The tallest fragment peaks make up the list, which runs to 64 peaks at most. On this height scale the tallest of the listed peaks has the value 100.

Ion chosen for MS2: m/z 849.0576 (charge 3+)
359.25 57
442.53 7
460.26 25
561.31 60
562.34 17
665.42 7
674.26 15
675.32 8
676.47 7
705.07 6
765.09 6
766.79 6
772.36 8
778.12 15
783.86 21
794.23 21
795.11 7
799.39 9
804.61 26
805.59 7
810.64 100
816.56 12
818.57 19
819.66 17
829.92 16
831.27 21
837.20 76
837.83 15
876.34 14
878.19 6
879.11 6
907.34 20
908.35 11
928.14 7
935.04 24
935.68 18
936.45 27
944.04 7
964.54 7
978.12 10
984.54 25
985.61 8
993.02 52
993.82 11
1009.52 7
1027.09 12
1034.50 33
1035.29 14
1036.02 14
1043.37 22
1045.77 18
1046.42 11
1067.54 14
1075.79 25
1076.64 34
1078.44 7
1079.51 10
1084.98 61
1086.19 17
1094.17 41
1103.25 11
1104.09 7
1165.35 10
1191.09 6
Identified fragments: y(3)+ at 359.25, y(4)+ at 460.26, y(5)+ at 561.31, y(6)+ at 674.26, y(15)++ at 876.34, y(19)++ at 1103.25, b(6)+ at 665.42, b(9)+ at 964.54, b(16)++ at 936.45, b(17)++ at 993.02, b(18)++ at 1043.37, b(19)++ at 1094.17, b(17)-H3PO4++ at 944.04, b(18)-H2O++ at 1034.50, b(19)-H2O++ at 1084.98, y(18)++ or y(9)+ at 1046.42, precursor-H3PO4+++ at 816.56, y(5)+ M+1 at 562.34, y(6)+ M+1 at 675.32
Peptide call: KLVNPLELGNSS[Phospho]S[Phospho]QDEITTPSR, 0.40; or KLVNPLELGNS[Phospho]SS[Phospho]QDEITTPSR, 0.35; or KLVNPLELGNS[Phospho]S[Phospho]SQDEITTPSR, 0.20
Protein match: Synaptonemal complex protein 2 (Sycp2, Q9CUU3)

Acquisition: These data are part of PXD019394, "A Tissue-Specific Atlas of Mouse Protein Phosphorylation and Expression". The sample was taken from Mus musculus. Digestion protease: trypsin. The instrument in this experiment was LTQ Orbitrap; ions were fragmented by CID. Fragments were measured at unit resolution, so match them within 0.5 m/z.